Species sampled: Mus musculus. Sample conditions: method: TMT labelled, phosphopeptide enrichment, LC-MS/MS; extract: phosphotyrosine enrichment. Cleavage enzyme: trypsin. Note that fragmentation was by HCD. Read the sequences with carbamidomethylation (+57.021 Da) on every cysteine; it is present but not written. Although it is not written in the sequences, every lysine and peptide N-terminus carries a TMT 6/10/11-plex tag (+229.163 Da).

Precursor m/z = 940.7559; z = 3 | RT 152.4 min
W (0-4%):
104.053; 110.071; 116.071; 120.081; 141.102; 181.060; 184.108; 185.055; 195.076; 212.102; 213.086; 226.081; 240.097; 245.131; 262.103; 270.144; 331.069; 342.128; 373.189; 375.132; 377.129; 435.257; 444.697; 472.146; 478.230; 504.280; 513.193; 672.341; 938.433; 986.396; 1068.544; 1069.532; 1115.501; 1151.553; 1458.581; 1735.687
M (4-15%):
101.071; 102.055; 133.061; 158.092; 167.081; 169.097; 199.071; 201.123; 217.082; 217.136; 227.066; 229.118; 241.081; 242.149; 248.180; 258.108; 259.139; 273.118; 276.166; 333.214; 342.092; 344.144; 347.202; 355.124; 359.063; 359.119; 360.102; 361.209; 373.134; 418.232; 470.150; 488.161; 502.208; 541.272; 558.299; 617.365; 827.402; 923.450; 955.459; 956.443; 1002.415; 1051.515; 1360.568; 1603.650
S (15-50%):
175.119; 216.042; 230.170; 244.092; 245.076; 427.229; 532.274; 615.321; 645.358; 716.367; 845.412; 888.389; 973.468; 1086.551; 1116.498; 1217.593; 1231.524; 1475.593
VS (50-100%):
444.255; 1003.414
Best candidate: MGNLY(ph)DIDEDQMLQETGNPATR
Match confidence: high
Mods: phosphorylation on Y5 | Molecular formula: C111[13C]4H184N30[15N]O45PS2 | Monoisotopic mass: 2819.2346 Da | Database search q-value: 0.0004 | Protein match: Glutamate receptor ionotropic, NMDA 2A (Grin2a, P35436) | Protein positions: 1242-1263
Annotated peaks: y1 (175.119), y2 (276.166), y3 (347.202), y4 (444.255), y5 (558.299), y6 (615.321), y7 (716.367), y8 (845.412), y9 (973.468), y10 (1086.551), y11 (1217.593), b1 (361.209), b2 (418.232), b3 (532.274), b4 (645.358), b5 (888.389), b6 (1003.414), b7 (1116.498), b8 (1231.524), b9 (1360.568), b10 (1475.593), b11 (1603.650), y1-NH3 (158.092), y2-NH3 (259.139), y4-NH3 (427.229), y5-NH3 (541.272), y8-H2O (827.402), y9-H2O (955.459), y9-NH3 (956.443), y9-H2O^2 (478.230), y10-H2O (1068.544), y10-NH3 (1069.532), b6-NH3 (986.396), a1 (333.214), a3 (504.280), a4 (617.365), int PA-CO (141.102), int PA (169.097), int NP-CO (184.108), int DI-CO (201.123), int NP (212.102), int DE-CO (217.082), int ML-CO (217.136), int DE-H2O (227.066), int DI (229.118), int QE-H2O (240.097), int LQ (242.149), int DQ (244.092), int DE (245.076), int ML (245.131), int QE (258.108), int PAT (270.144), int TGN (273.118), int Y(ph)D-CO (331.069), int DED-H2O (342.092), int DID (344.144), int EDQ-H2O (355.124), int Y(ph)D (359.063), int DED (360.102), int EDQ (373.134), int QML (373.189), int DQM (375.132), int LY(ph)D (472.146), int DEDQ (488.161), imm. Q (101.071), imm. E (102.055), imm. M (104.053), imm. Y(ph) (216.042), cleaved tag (230.170)